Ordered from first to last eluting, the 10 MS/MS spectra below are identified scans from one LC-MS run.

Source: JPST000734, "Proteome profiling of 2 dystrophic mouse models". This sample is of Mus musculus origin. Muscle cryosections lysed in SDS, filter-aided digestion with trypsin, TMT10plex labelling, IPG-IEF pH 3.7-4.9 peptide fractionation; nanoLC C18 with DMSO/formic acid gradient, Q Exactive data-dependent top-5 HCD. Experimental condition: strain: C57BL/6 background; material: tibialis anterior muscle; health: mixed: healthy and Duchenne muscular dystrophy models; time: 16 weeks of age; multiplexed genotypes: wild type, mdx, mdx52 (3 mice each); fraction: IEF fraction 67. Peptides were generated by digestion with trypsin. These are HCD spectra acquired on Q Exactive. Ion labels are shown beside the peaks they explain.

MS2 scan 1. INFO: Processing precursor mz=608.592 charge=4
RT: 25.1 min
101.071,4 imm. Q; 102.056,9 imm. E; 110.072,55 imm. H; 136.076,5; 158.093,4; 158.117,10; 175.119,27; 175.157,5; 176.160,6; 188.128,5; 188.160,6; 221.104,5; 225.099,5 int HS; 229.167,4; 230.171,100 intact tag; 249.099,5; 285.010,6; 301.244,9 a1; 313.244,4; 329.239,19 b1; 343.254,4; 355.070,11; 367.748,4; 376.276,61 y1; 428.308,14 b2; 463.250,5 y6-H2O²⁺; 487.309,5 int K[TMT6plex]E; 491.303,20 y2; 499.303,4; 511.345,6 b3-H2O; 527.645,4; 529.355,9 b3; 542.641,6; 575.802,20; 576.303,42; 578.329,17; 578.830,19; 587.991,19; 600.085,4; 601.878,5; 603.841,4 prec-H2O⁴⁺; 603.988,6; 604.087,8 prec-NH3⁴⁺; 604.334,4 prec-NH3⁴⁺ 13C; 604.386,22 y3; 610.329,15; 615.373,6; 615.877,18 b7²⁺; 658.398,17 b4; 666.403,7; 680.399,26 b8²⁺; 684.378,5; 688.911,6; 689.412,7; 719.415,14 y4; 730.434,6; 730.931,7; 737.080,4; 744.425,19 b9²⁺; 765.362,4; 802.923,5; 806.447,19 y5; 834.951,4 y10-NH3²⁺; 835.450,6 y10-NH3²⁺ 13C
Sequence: [TMT6plex]-VVTESQK[TMT6plex]EQHSDLDK[TMT6plex] isolated at M+1, 0.99
Cleavages seen: 12 of 14 | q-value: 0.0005 | Residues the ladder does not order: S5-K7

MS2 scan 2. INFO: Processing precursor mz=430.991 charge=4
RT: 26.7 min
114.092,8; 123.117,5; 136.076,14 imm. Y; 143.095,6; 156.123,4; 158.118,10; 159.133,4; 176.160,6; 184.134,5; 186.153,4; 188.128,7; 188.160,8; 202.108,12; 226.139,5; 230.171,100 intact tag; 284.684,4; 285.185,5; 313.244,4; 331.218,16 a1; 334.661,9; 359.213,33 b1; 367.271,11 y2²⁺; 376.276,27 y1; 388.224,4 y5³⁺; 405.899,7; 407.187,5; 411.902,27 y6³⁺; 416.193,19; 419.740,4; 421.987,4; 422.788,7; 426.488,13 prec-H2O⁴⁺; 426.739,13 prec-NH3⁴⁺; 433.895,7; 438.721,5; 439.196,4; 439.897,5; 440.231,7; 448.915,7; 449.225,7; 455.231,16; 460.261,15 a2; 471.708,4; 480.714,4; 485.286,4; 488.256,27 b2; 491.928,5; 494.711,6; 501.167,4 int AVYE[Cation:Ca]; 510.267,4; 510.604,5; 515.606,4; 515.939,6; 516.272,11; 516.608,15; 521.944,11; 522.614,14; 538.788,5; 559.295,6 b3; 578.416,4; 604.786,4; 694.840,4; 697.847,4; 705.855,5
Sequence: [TMT6plex]-EEAVYEK[TMT6plex]K[TMT6plex], carrying a calcium ion in place of two protons (+37.947 Da) at an undetermined site, 0.90

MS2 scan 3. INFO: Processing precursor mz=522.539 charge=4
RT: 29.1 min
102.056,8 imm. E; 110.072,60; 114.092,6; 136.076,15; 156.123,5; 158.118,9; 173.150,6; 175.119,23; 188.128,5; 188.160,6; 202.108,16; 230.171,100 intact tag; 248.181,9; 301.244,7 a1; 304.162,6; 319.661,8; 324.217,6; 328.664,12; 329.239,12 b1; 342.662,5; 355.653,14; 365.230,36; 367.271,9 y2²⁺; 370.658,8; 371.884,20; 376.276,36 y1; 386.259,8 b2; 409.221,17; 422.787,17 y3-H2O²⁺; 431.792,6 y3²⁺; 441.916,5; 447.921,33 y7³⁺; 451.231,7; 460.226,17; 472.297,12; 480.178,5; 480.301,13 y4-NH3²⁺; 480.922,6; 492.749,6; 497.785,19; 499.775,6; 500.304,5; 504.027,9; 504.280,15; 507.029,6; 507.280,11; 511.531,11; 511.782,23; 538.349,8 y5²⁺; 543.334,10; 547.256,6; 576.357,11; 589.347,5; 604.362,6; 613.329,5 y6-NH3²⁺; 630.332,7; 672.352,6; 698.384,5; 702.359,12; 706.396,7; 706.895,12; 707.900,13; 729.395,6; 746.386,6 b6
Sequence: [TMT6plex]-VGGTSDVEVNEK[TMT6plex]K[TMT6plex] with a calcium ion in place of two protons (+37.947 Da); the site is not settled, 0.90

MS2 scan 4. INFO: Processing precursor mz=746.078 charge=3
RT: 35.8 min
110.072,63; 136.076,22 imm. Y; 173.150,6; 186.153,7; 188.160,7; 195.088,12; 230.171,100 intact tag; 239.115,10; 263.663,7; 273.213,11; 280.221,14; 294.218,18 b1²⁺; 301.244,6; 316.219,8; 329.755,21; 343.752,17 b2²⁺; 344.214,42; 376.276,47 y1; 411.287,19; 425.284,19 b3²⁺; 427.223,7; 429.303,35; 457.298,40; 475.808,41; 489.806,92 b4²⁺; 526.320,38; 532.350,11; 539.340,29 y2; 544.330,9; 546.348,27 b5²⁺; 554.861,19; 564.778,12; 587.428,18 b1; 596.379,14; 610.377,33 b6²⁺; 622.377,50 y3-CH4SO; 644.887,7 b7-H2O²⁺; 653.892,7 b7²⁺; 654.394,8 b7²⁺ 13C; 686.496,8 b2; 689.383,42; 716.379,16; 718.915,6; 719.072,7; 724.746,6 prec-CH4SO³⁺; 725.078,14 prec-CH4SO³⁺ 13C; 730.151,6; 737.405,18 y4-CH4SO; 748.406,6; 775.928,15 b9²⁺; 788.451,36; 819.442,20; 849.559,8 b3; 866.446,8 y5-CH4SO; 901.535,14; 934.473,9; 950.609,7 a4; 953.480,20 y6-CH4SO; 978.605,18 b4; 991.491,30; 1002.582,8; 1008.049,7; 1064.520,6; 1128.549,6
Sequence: [TMT6plex]-K[TMT6plex]VYELQSEN[Deamidated]M[Oxidation]YK[TMT6plex], 0.90
Cleavages seen: 10 of 11 | Residues the ladder does not order: E8-N9

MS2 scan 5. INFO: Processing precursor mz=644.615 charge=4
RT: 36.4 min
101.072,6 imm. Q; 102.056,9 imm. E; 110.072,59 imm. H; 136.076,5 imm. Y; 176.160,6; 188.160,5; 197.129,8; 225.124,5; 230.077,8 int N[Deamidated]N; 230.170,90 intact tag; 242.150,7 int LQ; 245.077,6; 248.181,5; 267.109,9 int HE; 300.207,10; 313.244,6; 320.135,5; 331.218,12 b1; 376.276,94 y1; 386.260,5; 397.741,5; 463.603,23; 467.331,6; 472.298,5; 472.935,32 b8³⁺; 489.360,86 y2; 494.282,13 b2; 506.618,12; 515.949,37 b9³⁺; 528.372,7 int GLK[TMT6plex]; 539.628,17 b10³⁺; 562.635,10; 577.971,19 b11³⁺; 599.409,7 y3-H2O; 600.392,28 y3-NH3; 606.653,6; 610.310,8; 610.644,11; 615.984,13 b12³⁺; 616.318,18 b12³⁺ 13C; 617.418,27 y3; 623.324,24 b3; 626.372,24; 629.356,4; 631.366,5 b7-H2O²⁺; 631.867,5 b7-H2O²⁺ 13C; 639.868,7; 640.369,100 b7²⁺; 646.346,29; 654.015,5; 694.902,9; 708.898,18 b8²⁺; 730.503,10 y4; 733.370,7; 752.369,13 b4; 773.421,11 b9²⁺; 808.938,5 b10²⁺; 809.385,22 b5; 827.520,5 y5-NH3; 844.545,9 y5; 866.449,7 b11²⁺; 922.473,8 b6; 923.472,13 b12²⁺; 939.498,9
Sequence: [TMT6plex]-TYEEGLK[TMT6plex]HEAN[Deamidated]NLQLK[TMT6plex], 0.95
Cleavages seen: 15 of 15 | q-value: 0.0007 | Residues the ladder does not order: none

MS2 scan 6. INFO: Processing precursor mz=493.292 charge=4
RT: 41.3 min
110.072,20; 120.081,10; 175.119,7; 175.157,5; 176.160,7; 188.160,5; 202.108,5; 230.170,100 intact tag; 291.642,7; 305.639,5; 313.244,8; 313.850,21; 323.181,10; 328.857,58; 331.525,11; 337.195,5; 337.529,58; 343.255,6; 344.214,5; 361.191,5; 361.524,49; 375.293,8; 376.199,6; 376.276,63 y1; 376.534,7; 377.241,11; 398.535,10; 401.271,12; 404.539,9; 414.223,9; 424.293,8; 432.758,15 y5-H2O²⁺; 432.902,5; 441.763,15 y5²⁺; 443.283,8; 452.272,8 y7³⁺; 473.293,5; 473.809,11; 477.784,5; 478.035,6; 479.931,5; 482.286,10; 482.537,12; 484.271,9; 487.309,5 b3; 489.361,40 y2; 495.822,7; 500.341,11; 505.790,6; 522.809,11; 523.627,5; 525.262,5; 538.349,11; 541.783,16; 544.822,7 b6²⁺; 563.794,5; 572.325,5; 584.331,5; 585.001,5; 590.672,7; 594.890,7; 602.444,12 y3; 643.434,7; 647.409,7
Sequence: [TMT6plex]-TGVEK[TMT6plex]DEIILK[TMT6plex], carrying a calcium ion in place of two protons (+37.947 Da) at an undetermined site, 0.90

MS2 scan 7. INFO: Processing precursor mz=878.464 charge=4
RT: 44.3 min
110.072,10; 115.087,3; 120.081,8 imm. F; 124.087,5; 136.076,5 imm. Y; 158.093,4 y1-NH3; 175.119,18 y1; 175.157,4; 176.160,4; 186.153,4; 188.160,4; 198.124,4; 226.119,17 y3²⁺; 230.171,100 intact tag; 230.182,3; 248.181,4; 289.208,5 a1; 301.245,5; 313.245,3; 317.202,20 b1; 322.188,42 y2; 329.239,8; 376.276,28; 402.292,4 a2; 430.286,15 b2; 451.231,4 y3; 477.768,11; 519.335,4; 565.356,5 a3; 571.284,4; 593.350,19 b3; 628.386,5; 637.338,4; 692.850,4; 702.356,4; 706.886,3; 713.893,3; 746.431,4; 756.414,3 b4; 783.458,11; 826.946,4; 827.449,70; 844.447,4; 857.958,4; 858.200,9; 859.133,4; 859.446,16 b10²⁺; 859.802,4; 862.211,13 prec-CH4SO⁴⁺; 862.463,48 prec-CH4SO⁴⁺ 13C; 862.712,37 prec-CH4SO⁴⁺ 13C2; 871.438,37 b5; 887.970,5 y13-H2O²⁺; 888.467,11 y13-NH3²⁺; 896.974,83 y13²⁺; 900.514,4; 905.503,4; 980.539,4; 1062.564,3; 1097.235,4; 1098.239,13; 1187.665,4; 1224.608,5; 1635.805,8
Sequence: [TMT6plex]-SLYYDM[Oxidation]NK[TMT6plex]LDPQTNSSQIK[TMT6plex]EEFR isolated at M+1, 0.90
Cleavages seen: 9 of 22 | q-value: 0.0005 | Residues the ladder does not order: M6-D10, P11-E20

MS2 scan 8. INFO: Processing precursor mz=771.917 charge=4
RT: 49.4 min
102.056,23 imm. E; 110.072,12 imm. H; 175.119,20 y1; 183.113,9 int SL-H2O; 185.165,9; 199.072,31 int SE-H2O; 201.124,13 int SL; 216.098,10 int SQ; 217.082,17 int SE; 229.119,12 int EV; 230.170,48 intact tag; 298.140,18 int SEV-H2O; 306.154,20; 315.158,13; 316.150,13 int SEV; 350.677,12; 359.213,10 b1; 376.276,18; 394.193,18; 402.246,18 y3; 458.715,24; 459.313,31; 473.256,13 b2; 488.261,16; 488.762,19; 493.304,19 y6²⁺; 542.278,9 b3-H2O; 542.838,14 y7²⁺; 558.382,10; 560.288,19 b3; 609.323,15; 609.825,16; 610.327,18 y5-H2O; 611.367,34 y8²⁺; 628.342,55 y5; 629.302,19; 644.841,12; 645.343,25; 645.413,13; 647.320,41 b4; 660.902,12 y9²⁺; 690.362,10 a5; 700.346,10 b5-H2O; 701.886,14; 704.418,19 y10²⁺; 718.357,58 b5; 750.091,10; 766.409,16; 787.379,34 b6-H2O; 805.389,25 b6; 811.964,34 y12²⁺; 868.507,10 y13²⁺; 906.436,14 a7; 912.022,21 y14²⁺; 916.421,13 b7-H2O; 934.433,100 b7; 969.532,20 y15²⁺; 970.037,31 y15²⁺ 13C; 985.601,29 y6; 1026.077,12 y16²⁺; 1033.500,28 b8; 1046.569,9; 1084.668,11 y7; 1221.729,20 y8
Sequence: [TMT6plex]-ENSSASEVLDSLSQSVHVK[TMT6plex]PENLR isolated at M+1, 0.99
Cleavages seen: 20 of 23 | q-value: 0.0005 | Residues the ladder does not order: S13-Q14, P20-E21, N22-L23

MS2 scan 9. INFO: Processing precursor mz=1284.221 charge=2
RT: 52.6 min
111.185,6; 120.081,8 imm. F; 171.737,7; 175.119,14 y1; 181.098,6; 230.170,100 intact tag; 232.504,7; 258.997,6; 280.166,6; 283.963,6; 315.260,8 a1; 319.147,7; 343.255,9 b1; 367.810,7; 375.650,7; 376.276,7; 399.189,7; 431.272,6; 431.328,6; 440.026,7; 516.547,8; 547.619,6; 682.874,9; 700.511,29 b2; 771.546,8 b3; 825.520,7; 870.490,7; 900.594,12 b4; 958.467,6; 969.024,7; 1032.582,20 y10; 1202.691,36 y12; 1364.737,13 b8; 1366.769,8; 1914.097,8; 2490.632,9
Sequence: [TMT6plex]-IK[TMT6plex]AEYEGDGIPTVFVSVAGR isolated at M+1, 0.90
Cleavages seen: 7 of 19 | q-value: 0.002 | Residues the ladder does not order: Y5-D8, G9-I10, P11-G19

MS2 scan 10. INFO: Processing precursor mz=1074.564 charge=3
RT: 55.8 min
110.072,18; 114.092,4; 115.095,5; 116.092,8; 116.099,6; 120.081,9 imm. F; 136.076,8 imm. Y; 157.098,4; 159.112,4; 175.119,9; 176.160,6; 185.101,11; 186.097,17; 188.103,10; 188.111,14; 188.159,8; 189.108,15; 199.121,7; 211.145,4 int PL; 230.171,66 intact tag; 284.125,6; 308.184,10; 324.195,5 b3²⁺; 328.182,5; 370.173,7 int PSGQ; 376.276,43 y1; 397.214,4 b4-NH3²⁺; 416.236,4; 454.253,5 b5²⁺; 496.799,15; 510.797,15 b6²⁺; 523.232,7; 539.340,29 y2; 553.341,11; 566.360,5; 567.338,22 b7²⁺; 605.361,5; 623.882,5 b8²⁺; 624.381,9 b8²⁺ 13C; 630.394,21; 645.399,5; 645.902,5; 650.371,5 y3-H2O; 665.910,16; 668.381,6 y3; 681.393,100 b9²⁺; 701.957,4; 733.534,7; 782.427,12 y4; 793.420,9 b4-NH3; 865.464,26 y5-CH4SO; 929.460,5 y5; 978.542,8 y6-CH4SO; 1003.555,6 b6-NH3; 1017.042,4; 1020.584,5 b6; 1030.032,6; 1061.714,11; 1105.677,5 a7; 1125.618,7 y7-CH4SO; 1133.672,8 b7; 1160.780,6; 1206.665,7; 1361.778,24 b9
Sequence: [TMT6plex]-FNRYPLIIDPSGQATEFIM[Oxidation]NEYK[TMT6plex] isolated at M+1, 0.90; [TMT6plex]-FNRYPLIIDPSGQ[Deamidated]ATEFIM[Oxidation]NEYK[TMT6plex], 0.05
Cleavages seen: 11 of 22 | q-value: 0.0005 | Residues the ladder does not order: F1-R3, Y4-P5, P10-I18